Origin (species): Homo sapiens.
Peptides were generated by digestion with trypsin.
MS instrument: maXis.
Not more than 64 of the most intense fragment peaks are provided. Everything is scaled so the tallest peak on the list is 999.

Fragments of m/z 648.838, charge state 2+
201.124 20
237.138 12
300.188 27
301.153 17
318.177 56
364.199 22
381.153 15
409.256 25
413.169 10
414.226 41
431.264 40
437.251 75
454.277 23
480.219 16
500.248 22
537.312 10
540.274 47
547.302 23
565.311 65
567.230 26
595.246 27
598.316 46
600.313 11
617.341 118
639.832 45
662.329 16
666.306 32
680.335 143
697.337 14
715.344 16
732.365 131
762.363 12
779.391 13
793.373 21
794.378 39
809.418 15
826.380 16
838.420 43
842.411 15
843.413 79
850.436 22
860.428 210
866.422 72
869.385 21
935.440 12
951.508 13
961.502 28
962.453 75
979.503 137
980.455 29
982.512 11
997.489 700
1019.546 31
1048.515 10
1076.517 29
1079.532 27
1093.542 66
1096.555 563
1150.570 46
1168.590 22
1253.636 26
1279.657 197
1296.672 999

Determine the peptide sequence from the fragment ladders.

Since the precursor at m/z 648.838 has charge 2+, its neutral mass is 1295.661 Da.

The y ladder begins at 19.018 (water plus a proton) and is read from the C-terminus:
y(n) 318.177: +299.159 = a mass that would fit L/I + W
y(n) 431.264: +113.087 = L/I
y(n) 617.341: +186.077 = W
y(n) 732.365: +115.024 = D
y(n) 860.428: +128.063 = Q
y(n) 997.489: +137.061 = H
y(n) 1096.555: +99.066 = V
Step from the final y ion to the whole peptide (MH+): 200.11 = a mass that would fit L/I + S, or T + V

b series | from N-terminus | start H+ (1.007):
b2 201.124: +200.117 = a mass that would fit L/I + S, or T + V
b3 300.188: +99.064 = V
b4 437.251: +137.063 = H
b5 565.311: +128.060 = Q
b6 680.335: +115.024 = D
b7 866.422: +186.087 = W
b8 979.503: +113.081 = L/I
b9 1093.542: +114.039 = N
b10 1150.570: +57.028 = G
Subtract the last b ion from the whole peptide (MH+, less water): 128.09 = K

So far the sequence reads [200.117 Da]VHQDWLNGK, with masses in place of the unread parts. Leu and Ile weigh the same, so both are written L.

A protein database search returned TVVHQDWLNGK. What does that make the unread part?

The gap of 200.117 is TV, calculated 200.116.
Its calculated mass is 1295.662 Da, and the precursor gives 1295.661.

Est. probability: 99%
Peak identities: b2 201.124, b3 300.188, y3-NH3 301.153, y3 318.177, int(HQD) 381.153, a4 409.256, y4 431.264, b4 437.251, int(VHQD) 480.219, a5 537.312, y9-NH3++ 540.274, b5-H2O 547.302, b5 565.311, int(HQDW) 567.230, y10++ 598.316, y5-NH3 600.313, y5 617.341, parent-H2O++ 639.832, b6-H2O 662.329, b6 680.335, y6-NH3 715.344, y6 732.365, a7 838.420, y7-H2O 842.411, y7 860.428, b7 866.422, a8 951.508, b8-H2O 961.502, b8 979.503, y8-NH3 980.455, y8 997.489, b9-NH3 1076.517, y9-NH3 1079.532, b9 1093.542, y9 1096.555, b10 1150.570, parent 1296.672